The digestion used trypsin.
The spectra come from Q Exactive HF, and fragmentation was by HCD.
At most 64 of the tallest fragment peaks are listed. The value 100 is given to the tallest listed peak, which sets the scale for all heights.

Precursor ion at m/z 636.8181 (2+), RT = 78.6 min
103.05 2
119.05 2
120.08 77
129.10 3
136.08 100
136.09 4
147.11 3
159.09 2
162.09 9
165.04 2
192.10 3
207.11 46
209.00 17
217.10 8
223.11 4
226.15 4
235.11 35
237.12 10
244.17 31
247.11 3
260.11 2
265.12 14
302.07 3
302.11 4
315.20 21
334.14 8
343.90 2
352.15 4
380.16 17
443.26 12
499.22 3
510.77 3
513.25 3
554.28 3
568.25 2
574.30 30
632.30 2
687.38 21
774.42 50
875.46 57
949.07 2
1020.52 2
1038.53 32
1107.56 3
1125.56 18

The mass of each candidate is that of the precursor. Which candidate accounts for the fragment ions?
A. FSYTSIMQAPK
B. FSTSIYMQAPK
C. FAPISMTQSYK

A, which is FSYTSIMQAPK. Matches (b and y ions) = 12 for A, 8 for B and 2 for C.

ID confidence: confident
Explained peaks: [(120.08, "Imm-F"), (129.10, "y1-H2O"), (136.08, "Imm-Y"), (147.11, "y1"), (207.11, "a2"), (217.10, "b2-H2O"), (226.15, "y2-H2O"), (235.11, "b2"), (237.12, "YT-CO internal"), (244.17, "y2"), (247.11, "YT-H2O internal"), (260.11, "MQ internal"), (265.12, "YT internal"), (315.20, "y3"), (334.14, "SYT-H2O internal"), (352.15, "SYT internal"), (380.16, "b3-H2O"), (443.26, "y4"), (499.22, "b4"), (510.77, "y9-H2O(2+)"), (554.28, "y10-H2O(2+)"), (574.30, "y5"), (687.38, "y6"), (774.42, "y7"), (875.46, "y8"), (1020.52, "y9-H2O"), (1038.53, "y9"), (1107.56, "y10-H2O"), (1125.56, "y10")]